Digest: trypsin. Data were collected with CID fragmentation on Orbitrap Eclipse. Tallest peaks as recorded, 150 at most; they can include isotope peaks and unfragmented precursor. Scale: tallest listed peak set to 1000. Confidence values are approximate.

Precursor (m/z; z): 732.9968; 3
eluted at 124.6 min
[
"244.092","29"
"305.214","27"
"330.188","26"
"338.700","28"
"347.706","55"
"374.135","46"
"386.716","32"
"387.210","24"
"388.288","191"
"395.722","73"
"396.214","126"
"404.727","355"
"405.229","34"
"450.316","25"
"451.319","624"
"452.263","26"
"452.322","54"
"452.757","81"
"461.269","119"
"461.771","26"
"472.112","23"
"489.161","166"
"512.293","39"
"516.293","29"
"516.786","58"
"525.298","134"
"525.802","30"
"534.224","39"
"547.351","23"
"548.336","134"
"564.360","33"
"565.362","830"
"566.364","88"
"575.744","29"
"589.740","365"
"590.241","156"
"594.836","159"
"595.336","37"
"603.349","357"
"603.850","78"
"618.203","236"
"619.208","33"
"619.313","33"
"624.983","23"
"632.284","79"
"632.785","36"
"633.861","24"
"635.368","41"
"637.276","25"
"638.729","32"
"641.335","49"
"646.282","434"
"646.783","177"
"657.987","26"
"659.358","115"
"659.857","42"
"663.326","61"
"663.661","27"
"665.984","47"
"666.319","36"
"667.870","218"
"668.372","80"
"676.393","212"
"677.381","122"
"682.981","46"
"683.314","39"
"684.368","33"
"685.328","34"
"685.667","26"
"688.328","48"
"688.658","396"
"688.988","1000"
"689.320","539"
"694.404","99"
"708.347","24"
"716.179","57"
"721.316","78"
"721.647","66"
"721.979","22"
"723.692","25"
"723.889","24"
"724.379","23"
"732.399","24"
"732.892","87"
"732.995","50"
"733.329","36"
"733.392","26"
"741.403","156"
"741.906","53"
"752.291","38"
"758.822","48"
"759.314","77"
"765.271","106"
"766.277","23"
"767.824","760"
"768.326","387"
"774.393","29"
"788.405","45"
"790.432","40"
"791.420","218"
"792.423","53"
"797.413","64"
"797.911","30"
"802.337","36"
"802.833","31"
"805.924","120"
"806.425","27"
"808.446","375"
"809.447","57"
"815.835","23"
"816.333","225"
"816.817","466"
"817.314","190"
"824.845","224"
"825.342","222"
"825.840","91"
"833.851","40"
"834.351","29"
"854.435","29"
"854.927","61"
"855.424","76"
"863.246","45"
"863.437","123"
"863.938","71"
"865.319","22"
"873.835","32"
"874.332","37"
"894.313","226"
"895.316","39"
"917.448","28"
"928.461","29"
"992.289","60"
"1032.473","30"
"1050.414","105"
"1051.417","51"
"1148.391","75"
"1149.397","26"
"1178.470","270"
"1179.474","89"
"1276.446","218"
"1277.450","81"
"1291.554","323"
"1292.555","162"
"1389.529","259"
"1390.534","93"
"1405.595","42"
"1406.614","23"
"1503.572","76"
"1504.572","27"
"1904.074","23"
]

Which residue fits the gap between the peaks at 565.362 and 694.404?
The observed gap, 129.042, agrees with the residue mass of glutamate (E), 129.043.

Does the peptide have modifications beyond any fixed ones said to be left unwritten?
Yes. Modification entry: acetylation on the N-terminus, phosphorylation on S1 and a TMTpro tag on K14.

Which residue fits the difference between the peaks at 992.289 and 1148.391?
Observed difference: 156.102. Matching residue: arginine (R). Residue mass: 156.101.

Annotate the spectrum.
451.319 → y1 +K(tmtpro)
565.362 → y2 +N
694.404 → y3 +E
347.706 → y3++
808.446 → y4 +N
404.727 → y4++
461.269 → y5++ +L
525.298 → y6++ +Q
603.349 → y7++ +R
667.870 → y8++ +E
741.403 → y9++ +F
805.924 → y10++ +E
863.437 → y11++ +D
624.983 → y12+++ +F
663.326 → y13+++ +D
472.112 → b3 +(ac)-S(ph)DF
716.179 → b5 +DE
863.246 → b6 +F
992.289 → b7 +E
1148.391 → b8 +R
1276.446 → b9 +Q
638.729 → b9++
1389.529 → b10 +L
1503.572 → b11 +N
752.291 → b11++
816.817 → b12++ +E
873.835 → b13++ +N
547.351 → y2-H2O
548.336 → y2-NH3
676.393 → y3-H2O
677.381 → y3-NH3
338.700 → y3-H2O++
790.432 → y4-H2O
791.420 → y4-NH3
395.722 → y4-H2O++
396.214 → y4-NH3++
452.263 → y5-H2O++
452.757 → y5-NH3++
516.293 → y6-H2O++
516.786 → y6-NH3++
594.836 → y7-NH3++
659.358 → y8-NH3++
797.413 → y10-NH3++
854.435 → y11-H2O++
854.927 → y11-NH3++
928.461 → y12-NH3++
374.135 → b3-H3PO4
489.161 → b4-H3PO4
618.203 → b5-H3PO4
765.271 → b6-H3PO4
894.313 → b7-H3PO4
1050.414 → b8-H3PO4
1178.470 → b9-H3PO4
589.740 → b9-H3PO4++
1291.554 → b10-H3PO4
646.282 → b10-H3PO4++
1405.595 → b11-H3PO4
767.824 → b12-H3PO4++
824.845 → b13-H3PO4++
865.319 → b13-NH3++
732.995 → precursor+++
244.092 → int NE
512.293 → int RQLN
305.214 → intact tag
405.229 → y4++ isotope
452.322 → y1 isotope
461.771 → y5++ isotope
525.802 → y6++ isotope
566.364 → y2 isotope
590.241 → b9-H3PO4++ isotope
595.336 → y7-NH3++ isotope
603.850 → y7++ isotope
619.208 → b5-H3PO4 isotope
646.783 → b10-H3PO4++ isotope
659.857 → y8-NH3++ isotope
663.661 → y13+++ isotope
668.372 → y8++ isotope
733.329 → precursor+++ isotope
741.906 → y9++ isotope
766.277 → b6-H3PO4 isotope
768.326 → b12-H3PO4++ isotope
792.423 → y4-NH3 isotope
797.911 → y10-NH3++ isotope
806.425 → y10++ isotope
809.447 → y4 isotope
817.314 → b12++ isotope
825.342 → b13-H3PO4++ isotope
825.840 → b13-H3PO4++ 2nd isotope
855.424 → y11-NH3++ isotope
863.938 → y11++ isotope
874.332 → b13++ isotope
895.316 → b7-H3PO4 isotope
1051.417 → b8-H3PO4 isotope
1149.397 → b8 isotope
1179.474 → b9-H3PO4 isotope
1277.450 → b9 isotope
1292.555 → b10-H3PO4 isotope
1390.534 → b10 isotope
1504.572 → b11 isotope

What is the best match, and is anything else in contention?
1) (ac)-S(ph)DFDEFERQLNENK(tmtpro) (confident)